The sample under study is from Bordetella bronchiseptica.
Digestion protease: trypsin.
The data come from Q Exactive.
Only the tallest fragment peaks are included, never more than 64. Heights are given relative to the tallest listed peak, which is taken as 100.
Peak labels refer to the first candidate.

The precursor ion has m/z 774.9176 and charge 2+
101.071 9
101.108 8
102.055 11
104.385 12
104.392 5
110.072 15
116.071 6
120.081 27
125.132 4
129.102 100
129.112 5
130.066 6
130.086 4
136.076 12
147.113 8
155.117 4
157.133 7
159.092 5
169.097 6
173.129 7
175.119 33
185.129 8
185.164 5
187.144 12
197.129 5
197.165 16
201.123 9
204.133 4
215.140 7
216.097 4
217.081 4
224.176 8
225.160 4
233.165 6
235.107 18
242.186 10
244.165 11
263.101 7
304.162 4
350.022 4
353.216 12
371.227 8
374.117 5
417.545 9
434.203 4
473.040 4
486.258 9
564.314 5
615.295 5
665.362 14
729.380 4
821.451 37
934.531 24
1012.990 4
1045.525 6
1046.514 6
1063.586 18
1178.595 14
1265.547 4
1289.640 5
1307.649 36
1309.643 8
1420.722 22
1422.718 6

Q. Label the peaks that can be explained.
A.
y1 +R	175.119
y2 +E	304.162
y4 +LF	564.314
y5 +T	665.362
y7 +GV	821.451
y8 +L	934.531
y9 +E	1063.586
y10 +D	1178.595
y11 +E	1307.649
y12 +L	1420.722
b2 +KL	242.186
b3 +E	371.227
b4 +D	486.258
b5 +E	615.295
y3-NH3	434.203
y11-H2O	1289.640
b2-H2O	224.176
b2-NH3	225.160
b3-H2O	353.216
a1	101.108
VT-CO internal	173.129
TL-CO internal	187.144
TL-H2O internal	197.129
VT internal	201.123
TL internal	215.140
EDE internal	374.117
Imm-E	102.055
Imm-F	120.081
Imm-R	129.112

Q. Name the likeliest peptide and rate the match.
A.
  KLEDELGVTLFER | very strong, 99%

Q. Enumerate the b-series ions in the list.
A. b2, b3, b4 and b5.

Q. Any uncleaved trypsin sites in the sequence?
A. The enzyme failed to cut after K1, giving a count of 1.

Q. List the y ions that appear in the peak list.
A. y1, y2, y4, y5, y7, y8, y9, y10, y11 and y12.